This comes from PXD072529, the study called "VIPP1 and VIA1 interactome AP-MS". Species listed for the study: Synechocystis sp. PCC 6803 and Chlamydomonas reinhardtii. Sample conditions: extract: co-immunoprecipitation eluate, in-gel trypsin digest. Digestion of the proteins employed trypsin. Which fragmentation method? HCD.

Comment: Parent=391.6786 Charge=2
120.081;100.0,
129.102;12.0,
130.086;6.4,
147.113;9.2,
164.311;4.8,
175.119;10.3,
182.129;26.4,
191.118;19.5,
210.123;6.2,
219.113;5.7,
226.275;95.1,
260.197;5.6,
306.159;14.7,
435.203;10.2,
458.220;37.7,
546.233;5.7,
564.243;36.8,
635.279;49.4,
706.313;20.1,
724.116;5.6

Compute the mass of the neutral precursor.
781.343 Da, obtained as 2 × (m/z − 1.00728).

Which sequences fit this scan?
FAEAGC(cam)K (prob. 98%)

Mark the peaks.
immonium F (120.081); y1-H2O (129.102); y1-NH3 (130.086); y1 (147.113); a2 (191.118); b2 (219.113); y4 (435.203); y5-H2O (546.233); y5 (564.243); y6 (635.279)

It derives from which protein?
Uncharacterized protein (CHLRE_01g036400v5, A0A2K3E787, Chlamydomonas reinhardtii), residues 17 to 23.

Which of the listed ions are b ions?
b2.

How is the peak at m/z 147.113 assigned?
At m/z 147.113: y1, corresponding to the last residue (K), charge 1+.